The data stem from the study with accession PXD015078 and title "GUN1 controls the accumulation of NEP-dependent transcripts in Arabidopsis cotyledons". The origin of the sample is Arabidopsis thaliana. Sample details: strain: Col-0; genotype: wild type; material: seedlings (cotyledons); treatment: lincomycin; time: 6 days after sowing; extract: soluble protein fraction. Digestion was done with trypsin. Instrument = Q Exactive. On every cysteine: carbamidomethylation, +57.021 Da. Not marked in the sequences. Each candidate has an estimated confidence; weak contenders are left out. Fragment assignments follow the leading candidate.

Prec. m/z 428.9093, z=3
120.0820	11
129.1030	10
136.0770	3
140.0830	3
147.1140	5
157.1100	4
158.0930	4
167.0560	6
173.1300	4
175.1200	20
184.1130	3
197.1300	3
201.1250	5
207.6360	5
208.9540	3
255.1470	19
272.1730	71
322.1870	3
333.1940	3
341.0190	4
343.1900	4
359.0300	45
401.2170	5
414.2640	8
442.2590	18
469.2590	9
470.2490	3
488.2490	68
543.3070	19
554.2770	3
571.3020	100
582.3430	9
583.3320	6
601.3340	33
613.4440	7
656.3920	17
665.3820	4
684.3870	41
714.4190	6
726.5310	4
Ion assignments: 157.1100 -> y1-H2O | 158.0930 -> y1-NH3 | 173.1300 -> internal LS-CO | 175.1200 -> y1 | 201.1250 -> internal LS | 255.1470 -> y2-NH3 | 272.1730 -> y2 | 343.1900 -> b2 | 401.2170 -> y3 | 414.2640 -> a3 | 442.2590 -> b3 | 488.2490 -> y4 | 543.3070 -> a4 | 554.2770 -> b4-NH3 | 571.3020 -> b4 | 601.3340 -> y5 | 656.3920 -> a5 | 684.3870 -> b5 | 714.4190 -> y6
Possible peptides:
#1 RWVEILSEPR [confident]
Mods: none
Precursor error: +5.8 ppm
Intensity explained: 75%
Order not fixed by the main ion series: R1-W2